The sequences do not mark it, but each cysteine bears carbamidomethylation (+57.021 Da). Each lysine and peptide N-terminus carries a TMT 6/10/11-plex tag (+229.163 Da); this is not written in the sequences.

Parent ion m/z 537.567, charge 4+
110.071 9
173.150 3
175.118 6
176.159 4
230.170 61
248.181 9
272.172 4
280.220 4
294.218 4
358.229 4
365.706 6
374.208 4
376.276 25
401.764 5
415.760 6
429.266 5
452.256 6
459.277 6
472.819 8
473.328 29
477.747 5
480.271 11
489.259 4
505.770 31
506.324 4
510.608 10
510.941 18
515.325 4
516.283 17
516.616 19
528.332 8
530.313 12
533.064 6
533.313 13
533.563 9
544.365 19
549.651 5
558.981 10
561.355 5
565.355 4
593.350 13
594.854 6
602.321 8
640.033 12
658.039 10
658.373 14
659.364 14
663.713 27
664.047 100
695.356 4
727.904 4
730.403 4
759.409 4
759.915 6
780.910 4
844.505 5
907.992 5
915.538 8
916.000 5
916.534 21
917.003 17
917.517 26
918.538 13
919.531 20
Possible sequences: {"KNEEDENKPK": "secure, 98%"}
Modifications: only the fixed ones
Chemical formula: C82[13C]16H163N19[15N]4O29
Calculated mass: 2146.2405 Da
Bond coverage: 6 of 9
Precursor neutral mass: 2146.239 Da
Residues whose order the peaks leave open: N2-E3, D5-E6, N7-K8
Peak assignments: {"230.170": "intact tag", "294.218": "b1++", "376.276": "y1", "415.760": "b3++", "472.819": "y4++", "473.328": "y2", "528.332": "y5-H2O++", "533.064": "p-H2O++++", "533.313": "p-NH3++++", "533.563": "p-NH3++++ iso1", "558.981": "b8+++", "594.854": "y6++", "602.321": "b6++", "780.910": "y9++"}

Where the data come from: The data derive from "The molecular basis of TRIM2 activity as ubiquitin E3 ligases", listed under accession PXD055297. The study covers Homo sapiens and Mus musculus. Recorded for this sample: method: TMT isobaric labelling, high pH reversed-phase fractionation, nanoLC-MS/MS DDA; fraction: fraction 11. Digested with trypsin. Fragmentation by HCD.